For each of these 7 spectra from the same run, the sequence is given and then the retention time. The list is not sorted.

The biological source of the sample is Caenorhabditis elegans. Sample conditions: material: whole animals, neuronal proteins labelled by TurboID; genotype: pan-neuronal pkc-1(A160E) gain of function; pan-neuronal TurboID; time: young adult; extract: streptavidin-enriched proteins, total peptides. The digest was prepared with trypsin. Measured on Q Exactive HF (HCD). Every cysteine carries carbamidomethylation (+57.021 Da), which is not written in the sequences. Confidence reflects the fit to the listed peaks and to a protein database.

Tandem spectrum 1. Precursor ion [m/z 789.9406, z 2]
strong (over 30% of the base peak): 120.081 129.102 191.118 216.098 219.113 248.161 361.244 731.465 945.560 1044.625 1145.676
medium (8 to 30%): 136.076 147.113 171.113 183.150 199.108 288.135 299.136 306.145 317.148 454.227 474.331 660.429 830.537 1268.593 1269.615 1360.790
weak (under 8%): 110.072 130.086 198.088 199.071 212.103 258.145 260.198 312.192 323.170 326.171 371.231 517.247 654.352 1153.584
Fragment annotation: y1 +K 147.113, y2 +T 248.161, y3 +I 361.244, y4 +I 474.331, y6 +SV 660.429, y7 +A 731.465, y8 +V 830.537, y9 +D 945.560, y10 +V 1044.625, y11 +T 1145.676, b2 +AF 219.113, b3 +S 306.145, y1-H2O 129.102, y1-NH3 130.086, b3-H2O 288.135, b5-H2O 517.247, a2 191.118, internal VA 171.113, internal SQ-H2O 198.088, internal SQ 216.098, internal VAS 258.145, internal SQT-H2O 299.136, internal SQT 317.148, internal ASVI 371.231, imm(F) 120.081
Possible peptides:
1. AFSQTVDVASVIITK - 0.99
RT (min): 111.9

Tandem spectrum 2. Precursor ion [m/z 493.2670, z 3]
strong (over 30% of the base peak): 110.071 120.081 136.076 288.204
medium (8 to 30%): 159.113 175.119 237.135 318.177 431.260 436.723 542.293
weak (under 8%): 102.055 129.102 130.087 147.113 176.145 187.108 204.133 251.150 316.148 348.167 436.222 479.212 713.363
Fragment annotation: y1 +K 147.113, y2 +G 204.133, y4 +GG 318.177, y5 +L 431.260, b2 +SV 187.108, b3 +E 316.148, b4 +Y 479.212, y1-H2O 129.102, y1-NH3 130.087, y6-NH3 542.293, a2 159.113, imm(E) 102.055, imm(Y) 136.076
Possible peptides:
1. SVEYVLDLQLGGGK - 0.99
RT (min): 116.3

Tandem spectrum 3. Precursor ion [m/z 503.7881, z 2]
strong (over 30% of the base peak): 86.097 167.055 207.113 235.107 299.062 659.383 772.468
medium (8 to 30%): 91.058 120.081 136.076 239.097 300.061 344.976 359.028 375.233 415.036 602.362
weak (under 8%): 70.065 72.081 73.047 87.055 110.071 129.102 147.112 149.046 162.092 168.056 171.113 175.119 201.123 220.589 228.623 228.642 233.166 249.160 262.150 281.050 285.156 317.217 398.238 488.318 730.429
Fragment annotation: y1 +R 175.119, y2 +S 262.150, y3 +I 375.233, y4 +L 488.318, y5 +N 602.362, y6 +G 659.383, y7 +I 772.468, b2 +SF 235.107, a2 207.113, internal IG 171.113, internal IS 201.123, internal IGN 285.156, internal IGNL 398.238, imm(L/I) 86.097, imm(N) 87.055, imm(F) 120.081
Possible peptides:
1. SFIGNLISR - 0.99
RT (min): 113.1

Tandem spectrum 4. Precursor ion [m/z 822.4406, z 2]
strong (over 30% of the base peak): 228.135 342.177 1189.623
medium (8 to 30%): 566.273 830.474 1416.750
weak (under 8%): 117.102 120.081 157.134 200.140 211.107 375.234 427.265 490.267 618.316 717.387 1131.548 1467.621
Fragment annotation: y3 +SIR 375.234, y4 +D 490.267, y5 +Q 618.316, y6 +V 717.387, y7 +L 830.474, y10 +PFD 1189.623, y12 +NL 1416.750, b2 +VQ 228.135, b3 +N 342.177, b2-NH3 211.107, a2 200.140, imm(F) 120.081
Possible peptides:
1. VQNLPFDLVQDSIR - 0.99
RT (min): 125.6

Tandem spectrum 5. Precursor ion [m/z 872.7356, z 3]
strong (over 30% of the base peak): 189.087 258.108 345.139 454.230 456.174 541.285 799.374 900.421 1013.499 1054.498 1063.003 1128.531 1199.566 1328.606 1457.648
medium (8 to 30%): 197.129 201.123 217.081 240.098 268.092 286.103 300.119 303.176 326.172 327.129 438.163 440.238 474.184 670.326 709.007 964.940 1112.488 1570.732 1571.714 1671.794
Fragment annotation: y2 +QR 303.176, y3 +H 440.238, y4 +T 541.285, y5 +E 670.326, y6 +E 799.374, y7 +T 900.421, y8 +I 1013.499, y9 +D 1128.531, y10 +A 1199.566, y11 +E 1328.606, y12 +E 1457.648, y13 +L 1570.732, y14 +T 1671.794, y16^2+ +EQ 964.940, y18^2+ +PV 1063.003, b2 +TS 189.087, y18-NH3^2+ 1054.498, b3-H2O 258.108, b4-H2O 345.139, b5-H2O 474.184, internal PV 197.129, internal SE 217.081, internal EPV 326.172, internal PVEQ 454.230
Possible peptides:
1. TSSSEPVEQTLEEADITEETHQR - 0.99
RT (min): 98.2

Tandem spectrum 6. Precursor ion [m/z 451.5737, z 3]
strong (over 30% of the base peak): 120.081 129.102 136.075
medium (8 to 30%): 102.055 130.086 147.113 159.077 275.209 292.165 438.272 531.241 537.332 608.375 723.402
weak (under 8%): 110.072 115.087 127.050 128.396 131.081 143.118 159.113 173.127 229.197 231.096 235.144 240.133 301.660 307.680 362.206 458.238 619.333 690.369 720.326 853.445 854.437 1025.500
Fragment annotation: y1 +K 147.113, y2 +K 275.209, y3 +Y 438.272, y4 +V 537.332, y5 +A 608.375, y6 +D 723.402, y6^2+ 362.206, b5 531.241, y1-H2O 129.102, y1-NH3 130.086, imm(E) 102.055, imm(Y) 136.075
Possible peptides:
1. GDKTEVDAVYKK - 0.99
RT (min): 60.1

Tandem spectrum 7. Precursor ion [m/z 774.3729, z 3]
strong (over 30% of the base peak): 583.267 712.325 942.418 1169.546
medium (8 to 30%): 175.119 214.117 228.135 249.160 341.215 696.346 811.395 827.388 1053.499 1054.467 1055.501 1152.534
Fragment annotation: y1 +R 175.119, y5 583.267, y6 +I 696.346, y7 +M 827.388, y8 +D 942.418, y9 +I 1055.501, y10 +N 1169.546, b7 712.325, b8 +V 811.395, b10 +QN 1053.499, internal NV 214.117, internal VQ 228.135
Possible peptides:
1. TEHGSTVVQNVNIDMIYGGMR - 0.99
RT (min): 111.6